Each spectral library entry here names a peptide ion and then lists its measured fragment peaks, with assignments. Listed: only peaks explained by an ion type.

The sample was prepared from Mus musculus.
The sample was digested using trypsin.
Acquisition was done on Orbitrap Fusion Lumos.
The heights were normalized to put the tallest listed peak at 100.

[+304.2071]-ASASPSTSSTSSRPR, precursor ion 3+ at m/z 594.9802
157.11;8 [y1-H2O],
175.12;11 [y1],
272.17;21 [y2],
348.26;6 [a1],
376.25;11 [b1],
463.28;20 [b2],
534.32;39 [b3],
585.31;12 [y5-NH3],
588.98;9 [parent-H2O^3],
593.36;6 [a4],
603.34;31 [b4-H2O],
621.35;100 [b4],
686.36;10 [y6-NH3],
773.39;18 [y7-NH3],
787.43;11 [b6-H2O],
860.42;20 [y8-NH3],
877.45;11 [y8],
961.47;7 [y9-NH3],
978.49;7 [y9],
1048.50;10 [y10-NH3],
1145.56;18 [y11-NH3],
1162.58;28 [y11],
1232.59;7 [y12-NH3],
1249.61;8 [y12],
1390.66;6 [y14-NH3],
1407.67;9 [y14]
How sure: high